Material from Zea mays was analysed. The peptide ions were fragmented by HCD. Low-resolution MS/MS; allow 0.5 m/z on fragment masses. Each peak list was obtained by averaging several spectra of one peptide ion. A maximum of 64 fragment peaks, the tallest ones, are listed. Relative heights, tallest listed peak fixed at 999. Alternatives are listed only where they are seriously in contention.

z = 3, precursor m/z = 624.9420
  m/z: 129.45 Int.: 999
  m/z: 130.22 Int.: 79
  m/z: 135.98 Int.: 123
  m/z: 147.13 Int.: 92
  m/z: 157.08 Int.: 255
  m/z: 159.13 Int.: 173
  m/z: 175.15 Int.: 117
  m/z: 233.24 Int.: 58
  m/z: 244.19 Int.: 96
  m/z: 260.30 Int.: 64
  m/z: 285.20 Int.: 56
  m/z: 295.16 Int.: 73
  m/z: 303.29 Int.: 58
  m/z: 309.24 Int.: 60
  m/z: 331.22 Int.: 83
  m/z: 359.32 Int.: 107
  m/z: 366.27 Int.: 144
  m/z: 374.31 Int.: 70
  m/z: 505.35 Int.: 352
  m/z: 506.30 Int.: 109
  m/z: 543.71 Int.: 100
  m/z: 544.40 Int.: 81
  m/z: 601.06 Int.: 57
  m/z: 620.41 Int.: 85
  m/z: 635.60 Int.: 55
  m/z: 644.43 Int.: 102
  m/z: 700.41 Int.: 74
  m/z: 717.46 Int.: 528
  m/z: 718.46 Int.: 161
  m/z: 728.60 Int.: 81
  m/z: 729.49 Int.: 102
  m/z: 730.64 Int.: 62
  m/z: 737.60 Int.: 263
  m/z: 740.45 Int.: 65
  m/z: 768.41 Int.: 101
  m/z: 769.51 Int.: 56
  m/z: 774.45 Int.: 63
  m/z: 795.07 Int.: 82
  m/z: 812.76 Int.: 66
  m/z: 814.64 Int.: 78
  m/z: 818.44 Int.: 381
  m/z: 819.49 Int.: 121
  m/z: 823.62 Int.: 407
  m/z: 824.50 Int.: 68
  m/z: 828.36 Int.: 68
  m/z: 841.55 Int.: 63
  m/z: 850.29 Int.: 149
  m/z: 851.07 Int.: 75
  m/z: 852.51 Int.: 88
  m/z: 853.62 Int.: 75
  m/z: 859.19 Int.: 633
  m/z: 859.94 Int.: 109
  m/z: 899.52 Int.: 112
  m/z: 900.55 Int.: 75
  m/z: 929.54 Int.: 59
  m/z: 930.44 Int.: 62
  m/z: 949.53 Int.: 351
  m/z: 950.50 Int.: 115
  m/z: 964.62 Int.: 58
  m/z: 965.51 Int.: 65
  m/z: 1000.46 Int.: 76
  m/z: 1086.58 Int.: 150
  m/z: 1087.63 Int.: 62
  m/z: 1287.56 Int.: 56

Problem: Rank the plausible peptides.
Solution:
1. GVAGDWSNHMTPDMAQR | secure, 99%

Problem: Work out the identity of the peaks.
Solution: 157.08 -> b2, 159.13 -> W immonium, 175.15 -> y1, 303.29 -> y2, 359.32 -> y6^2, 374.31 -> y3, 505.35 -> y4, 506.30 -> y4 iso1, 601.06 -> y10^2, 620.41 -> y5, 644.43 -> y11^2, 700.41 -> y6-NH3, 717.46 -> y6, 718.46 -> y6 iso1, 728.60 -> y12-H2O^2, 737.60 -> y12^2, 795.07 -> y13^2, 818.44 -> y7, 819.49 -> y7 iso1, 823.62 -> y14^2, 859.19 -> y15^2, 899.52 -> y16-H2O^2, 949.53 -> y8, 950.50 -> y8 iso1, 1086.58 -> y9, 1087.63 -> y9 iso1, 1287.56 -> y11

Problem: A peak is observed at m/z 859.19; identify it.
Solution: At m/z 859.19 the ion is y15^2, which denotes the last 15 residues (AGDWSNHMTPDMAQR), charge 2+.

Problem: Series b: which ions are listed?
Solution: b2.